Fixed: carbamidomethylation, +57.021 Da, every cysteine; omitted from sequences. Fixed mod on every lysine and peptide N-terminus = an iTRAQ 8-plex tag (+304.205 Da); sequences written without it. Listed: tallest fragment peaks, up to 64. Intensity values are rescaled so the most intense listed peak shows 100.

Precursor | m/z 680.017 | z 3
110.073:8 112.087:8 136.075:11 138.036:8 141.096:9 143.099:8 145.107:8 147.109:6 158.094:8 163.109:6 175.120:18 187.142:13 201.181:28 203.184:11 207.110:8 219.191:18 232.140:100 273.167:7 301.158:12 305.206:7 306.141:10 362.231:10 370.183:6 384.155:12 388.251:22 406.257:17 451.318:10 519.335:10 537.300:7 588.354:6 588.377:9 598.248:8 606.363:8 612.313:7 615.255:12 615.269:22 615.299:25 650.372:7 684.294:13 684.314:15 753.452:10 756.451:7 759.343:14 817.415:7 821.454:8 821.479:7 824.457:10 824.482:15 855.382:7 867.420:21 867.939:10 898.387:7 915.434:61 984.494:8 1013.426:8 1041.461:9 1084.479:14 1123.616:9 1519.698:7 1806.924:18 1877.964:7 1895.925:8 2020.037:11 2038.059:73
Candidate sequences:
* TLSFAIADGSRPGNDGR [fairly high]
PTMs: only the fixed ones | Molecular formula: C79[13C]7H140N27[15N]O29 | Monoisotopic mass: 2037.0546 Da | Share of listed intensity explained: 46% | Bonds covered: 7 of 16 | Order taken from the database: S3-F4, I6-D8, G9-D15
What each peak is:
232.140,y2
2038.059,p
915.434,y9
175.120,y1
1806.924,b15
406.257,b1
824.482,b5
1084.479,y11-17
301.158,internal GSR
519.335,b2
306.141,internal SFA
753.452,b4
588.377,b3-18
1123.616,b8
1013.426,y10-17
112.087,R-17 immonium
158.094,y1-17
598.248,y6-17
1519.698,y15

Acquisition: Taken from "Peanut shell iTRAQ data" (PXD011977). Sample organism: Arachis hypogaea. Sample conditions: run type: fraction series; material: shell; extract: high-pH reversed-phase peptide fraction; itraq channels: mixed treatment conditions. Peptides were generated by digestion with trypsin. Instrument | TripleTOF 5600.